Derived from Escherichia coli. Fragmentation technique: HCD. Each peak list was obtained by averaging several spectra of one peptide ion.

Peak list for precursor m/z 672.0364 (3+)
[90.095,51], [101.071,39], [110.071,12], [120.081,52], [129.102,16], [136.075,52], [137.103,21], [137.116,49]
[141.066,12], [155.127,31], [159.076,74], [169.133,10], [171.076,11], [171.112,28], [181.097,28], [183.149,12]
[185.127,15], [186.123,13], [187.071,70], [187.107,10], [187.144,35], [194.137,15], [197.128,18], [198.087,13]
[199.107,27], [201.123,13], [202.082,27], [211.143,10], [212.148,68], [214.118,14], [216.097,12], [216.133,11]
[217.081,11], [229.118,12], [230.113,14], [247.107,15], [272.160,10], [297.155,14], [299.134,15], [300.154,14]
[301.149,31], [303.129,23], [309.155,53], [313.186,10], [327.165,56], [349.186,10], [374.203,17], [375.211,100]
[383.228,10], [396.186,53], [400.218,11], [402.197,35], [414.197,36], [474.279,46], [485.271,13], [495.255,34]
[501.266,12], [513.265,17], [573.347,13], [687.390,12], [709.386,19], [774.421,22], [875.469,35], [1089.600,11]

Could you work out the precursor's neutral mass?
Result 2013.087 Da; calc: (m/z − 1.00728) × 3.

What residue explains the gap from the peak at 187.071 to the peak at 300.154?
The gap comes to 113.083. The residue that fits is leucine or isoleucine (L/I), residue mass 113.084.

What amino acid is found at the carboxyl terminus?
Lysine (K).

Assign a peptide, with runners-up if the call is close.
DAIPTQSVLTITSNVVYGK(+8) (99%)

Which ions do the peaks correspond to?
* 101.071 = imm. Q
* 136.075 = imm. Y
* 137.116 = y1-18
* 155.127 = y1
* 159.076 = a2
* 187.071 = b2
* 194.137 = y2-18
* 212.148 = y2
* 272.160 = a3
* 300.154 = b3
* 301.149 = int(SNV)
* 303.129 = int(TSN)
* 309.155 = int(PTQ-18)
* 313.186 = int(NVV)
* 327.165 = int(PTQ)
* 375.211 = y3
* 383.228 = int(AIPT)
* 400.218 = int(SNVV)
* 402.197 = int(TSNV)
* 414.197 = int(PTQS)
* 474.279 = y4
* 513.265 = int(PTQSV)
* 573.347 = y5
* 687.390 = y6
* 774.421 = y7
* 875.469 = y8
* 1089.600 = y10